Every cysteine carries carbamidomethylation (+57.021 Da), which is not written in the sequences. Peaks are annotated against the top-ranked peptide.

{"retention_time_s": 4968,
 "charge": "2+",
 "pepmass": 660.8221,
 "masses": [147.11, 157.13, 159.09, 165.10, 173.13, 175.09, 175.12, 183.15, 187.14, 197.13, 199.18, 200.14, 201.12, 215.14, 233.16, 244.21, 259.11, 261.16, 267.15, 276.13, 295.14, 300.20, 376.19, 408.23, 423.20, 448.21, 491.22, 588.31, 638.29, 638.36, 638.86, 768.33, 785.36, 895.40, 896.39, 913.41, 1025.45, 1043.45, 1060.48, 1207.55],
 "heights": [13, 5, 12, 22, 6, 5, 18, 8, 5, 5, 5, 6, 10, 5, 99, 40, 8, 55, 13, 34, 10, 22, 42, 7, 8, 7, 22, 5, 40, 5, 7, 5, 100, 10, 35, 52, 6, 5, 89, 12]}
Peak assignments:
- y1, 175.12
- y3, 376.19
- y4, 491.22
- y5, 638.29
- y6, 785.36
- y7, 913.41
- y8, 1060.48
- y9, 1207.55
- b2, 261.16
- b3, 408.23
- y6-NH3, 768.33
- y7-H2O, 895.40
- y7-NH3, 896.39
- y7-H2O^2+, 448.21
- y8-NH3, 1043.45
- a2, 233.16
- FF-CO internal, 267.15
- FQ internal, 276.13
- FF internal, 295.14
- FFQ internal, 423.20
Interpretation: LFFQFFDSNR
Conf.: 0.99
Alternatives: none
Calculated monoisotopic mass: 1319.6299 Da; Error: -0.2 ppm; Backbone bonds with an ion: 8 of 9; From protein: SMP-LTD domain-containing protein (EHI_192750, C4M915); Precursor neutral mass: 1319.630 Da; Residues the ladder does not order: S8-N9

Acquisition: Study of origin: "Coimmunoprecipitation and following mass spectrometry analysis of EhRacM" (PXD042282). Material from Entamoeba histolytica HM-1:IMSS was analysed. Sample conditions: strain: HM-1:IMSS; material: trophozoites; genotype: empty vector (pEhEx-HA mock); treatment: DSP crosslinking; medium: BIS medium; extract: anti-HA co-immunoprecipitation eluate. Digestion of the proteins employed trypsin. Mass spectrometer used: Orbitrap Fusion Lumos.